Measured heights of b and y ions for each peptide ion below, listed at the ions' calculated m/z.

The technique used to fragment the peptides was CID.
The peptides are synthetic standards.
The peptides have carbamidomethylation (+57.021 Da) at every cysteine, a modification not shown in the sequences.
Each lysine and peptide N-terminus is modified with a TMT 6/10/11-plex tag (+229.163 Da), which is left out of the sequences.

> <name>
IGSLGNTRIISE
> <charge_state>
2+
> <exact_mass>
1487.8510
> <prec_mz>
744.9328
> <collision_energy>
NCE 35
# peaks
1. 235.092:3 = y2
2. 343.254:34 = b1
3. 348.177:1 = y3
4. 400.276:13 = b2
5. 487.308:29 = b3
6. 514.806:83 = b8++
7. 571.348:38 = b9++
8. 573.809:2 = y11++
9. 600.392:31 = b4
10. 617.362:7 = y5
11. 627.890:86 = b10++
12. 657.413:38 = b5
13. 671.406:44 = b11++
14. 718.409:10 = y6
15. 771.456:27 = b6
16. 832.452:6 = y7
17. 872.504:13 = b7
18. 889.474:45 = y8
19. 1002.558:19 = y9
20. 1028.605:3 = b8
21. 1089.590:17 = y10
22. 1141.689:2 = b9
23. 1146.611:100 = y11
24. 1254.773:3 = b10
$$$$

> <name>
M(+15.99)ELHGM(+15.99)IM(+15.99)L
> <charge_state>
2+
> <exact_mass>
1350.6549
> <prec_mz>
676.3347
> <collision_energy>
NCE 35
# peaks
1. 279.137:6 = y2
2. 392.221:8 = y3
3. 407.210:4 = b5++
4. 480.728:29 = b6++
5. 506.248:9 = b2
6. 537.270:48 = b7++
7. 539.257:2 = y4
8. 596.278:11 = y5
9. 610.787:100 = b8++
10. 619.332:17 = b3
11. 733.337:6 = y6
12. 756.391:25 = b4
13. 813.413:4 = b5
14. 846.421:5 = y7
15. 960.448:8 = b6
16. 1073.532:7 = b7
$$$$

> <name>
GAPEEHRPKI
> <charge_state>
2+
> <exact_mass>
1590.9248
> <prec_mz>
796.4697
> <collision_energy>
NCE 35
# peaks
1. 287.192:14 = b1
2. 358.229:29 = b2
3. 440.290:5 = y5++
4. 455.282:7 = b3
5. 489.360:1 = y2
6. 503.767:2 = b7++
7. 504.811:10 = y6++
8. 552.293:1 = b8++
9. 584.324:27 = b4
10. 586.413:55 = y3
11. 617.859:17 = y8++
12. 653.377:6 = y9++
13. 713.367:82 = b5
14. 730.922:27 = b9++
15. 742.514:13 = y4
16. 850.426:15 = b6
17. 879.573:100 = y5
18. 1006.527:32 = b7
19. 1008.615:25 = y6
20. 1137.658:3 = y7
21. 1234.711:57 = y8
22. 1305.748:7 = y9
$$$$